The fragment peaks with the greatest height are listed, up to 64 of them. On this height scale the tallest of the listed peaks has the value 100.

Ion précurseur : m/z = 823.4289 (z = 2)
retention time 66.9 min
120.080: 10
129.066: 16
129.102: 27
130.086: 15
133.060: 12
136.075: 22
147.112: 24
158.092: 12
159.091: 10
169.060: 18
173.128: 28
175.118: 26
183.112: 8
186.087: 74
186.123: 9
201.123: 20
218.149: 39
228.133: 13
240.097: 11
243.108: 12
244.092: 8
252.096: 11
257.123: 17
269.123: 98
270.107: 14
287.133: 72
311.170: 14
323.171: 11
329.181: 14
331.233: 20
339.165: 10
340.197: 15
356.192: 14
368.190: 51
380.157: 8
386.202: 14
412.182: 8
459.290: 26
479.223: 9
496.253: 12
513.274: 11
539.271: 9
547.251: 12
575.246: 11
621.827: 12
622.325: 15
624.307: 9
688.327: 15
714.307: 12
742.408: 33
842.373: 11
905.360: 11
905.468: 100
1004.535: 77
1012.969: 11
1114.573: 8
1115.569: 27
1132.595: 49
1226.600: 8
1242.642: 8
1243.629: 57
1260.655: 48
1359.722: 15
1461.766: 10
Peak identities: 147.112 = y1 | 218.149 = y2 | 331.233 = y3 | 459.290 = y5 | 742.408 = y8 | 905.468 = y9 | 1004.535 = y10 | 1132.595 = y11 | 1260.655 = y12 | 1359.722 = y13 | 186.087 = b2 | 287.133 = b3 | 386.202 = b4 | 129.102 = y1-H2O | 130.086 = y1-NH3 | 201.123 = y2-NH3 | 1115.569 = y11-NH3 | 1242.642 = y12-H2O | 1243.629 = y12-NH3 | 621.827 = y12-H2O^2 | 169.060 = b2-NH3 | 269.123 = b3-H2O | 270.107 = b3-NH3 | 368.190 = b4-H2O | 496.253 = b5-H2O | 624.307 = b6-H2O | 158.092 = a2 | 129.066 = int(GA) | 228.133 = int(VQ) | 257.123 = int(QQ) | 311.170 = int(QTV-H2O) | 329.181 = int(QTV) | 356.192 = int(VQQ) | 136.075 = imm. Y | 622.325 = y12-H2O^2 iso1
Rank 1: GQTVQQVYN[Ammonia-loss]SVGALAK
Estimated probability: 70%
Also possible: other 30%
Measured neutral mass: 1644.843 Da

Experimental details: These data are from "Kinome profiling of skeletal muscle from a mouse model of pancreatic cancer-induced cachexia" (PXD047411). Organism: Mus musculus. Peptides were produced with trypsin as the protease. Instrument = Q Exactive HF; fragmentation = HCD.